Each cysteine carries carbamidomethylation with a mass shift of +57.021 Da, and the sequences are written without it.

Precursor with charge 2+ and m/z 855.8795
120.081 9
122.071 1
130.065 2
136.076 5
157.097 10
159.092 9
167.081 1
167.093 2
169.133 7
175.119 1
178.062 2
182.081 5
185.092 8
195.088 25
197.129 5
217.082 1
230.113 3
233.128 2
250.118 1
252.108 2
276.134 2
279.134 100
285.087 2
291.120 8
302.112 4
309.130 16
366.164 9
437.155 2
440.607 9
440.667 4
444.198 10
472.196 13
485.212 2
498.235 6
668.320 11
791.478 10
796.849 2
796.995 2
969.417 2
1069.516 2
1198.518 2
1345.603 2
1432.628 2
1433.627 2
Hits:
1) GHNYPVWDTQFSPY | confident
PTMs: none; Monoisotopic mass: 1709.7474 Da; Share of listed intensity explained: 87%; Cleavages seen: 9 of 13; From protein: Transcription initiation factor TFIID subunit 5 (TAF5, Q15542); Protein positions: 583-596; Protein's organism: Homo sapiens; Measured neutral mass: 1709.744 Da
Matched peaks:
120.081,imm(F)
136.076,imm(Y)
157.097,internal SP-CO
159.092,imm(W)
167.081,internal SP-H2O
167.093,a2
169.133,internal PV-CO
182.081,y1
185.092,internal SP
195.088,b2
197.129,internal PV
217.082,internal DT
230.113,internal TQ
252.108,internal HN
276.134,internal QF
279.134,y2
291.120,b3-H2O
302.112,internal WD
309.130,b3
366.164,y3
444.198,a4
472.196,b4
485.212,b8++
498.235,internal PVWD
668.320,b6
969.417,b8
1198.518,b10
1345.603,b11
1432.628,b12
1433.627,b12 iso1

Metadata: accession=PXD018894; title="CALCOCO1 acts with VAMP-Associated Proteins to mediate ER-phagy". The sample is from Homo sapiens. Experimental condition: strain: Flp-In T-REx HEK293; material: cell lysate; genotype: stable expression of EGFP-CALCOCO1; treatment: bait: EGFP-CALCOCO1; extract: GFP immunoprecipitate. enzyme=trypsin. Tandem mass spectra were obtained on Q Exactive by means of HCD fragmentation.